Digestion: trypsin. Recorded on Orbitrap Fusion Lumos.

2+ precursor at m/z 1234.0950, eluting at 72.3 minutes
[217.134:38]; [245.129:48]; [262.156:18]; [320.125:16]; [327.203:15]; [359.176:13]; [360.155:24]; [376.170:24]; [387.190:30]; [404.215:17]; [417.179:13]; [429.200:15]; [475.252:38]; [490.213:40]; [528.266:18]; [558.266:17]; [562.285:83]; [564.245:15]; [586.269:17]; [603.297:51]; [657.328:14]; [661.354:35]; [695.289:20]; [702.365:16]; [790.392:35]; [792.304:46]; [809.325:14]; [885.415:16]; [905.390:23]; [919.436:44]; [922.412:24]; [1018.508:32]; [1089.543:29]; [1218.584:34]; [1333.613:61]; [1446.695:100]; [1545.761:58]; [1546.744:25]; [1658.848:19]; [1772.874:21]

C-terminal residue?
K = lysine.

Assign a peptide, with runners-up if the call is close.
GFDPFMNLVLDEAVEEVSAQEK (secure)

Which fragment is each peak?
1446.695,y13
562.285,y5
1333.613,y12
1545.761,y14
603.297,int. PFMNL
245.129,int. PF
792.304,b7-NH3
919.436,y8
490.213,int. PFMN
217.134,int. PF-CO
475.252,y4
661.354,y6
790.392,y7
1218.584,y11
1018.508,y9
387.190,y3-NH3
1089.543,y10
360.155,int. FDP
922.412,b8
376.170,int. PFM
905.390,b8-NH3
1772.874,y16
695.289,b6
1658.848,y15
404.215,y3
320.125,b3
702.365,int. PFMNLV
429.200,int. LDEA
564.245,b5
327.203,int. NLV
809.325,b7
417.179,b4
359.176,int. MNL

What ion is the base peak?
What appears at m/z 1446.695 is y13, namely the last 13 residues (LDEAVEEVSAQEK), charge 1+.

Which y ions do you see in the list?
y3, y4, y5, y6, y7, y8, y9, y10, y11, y12, y13, y14, y15 and y16.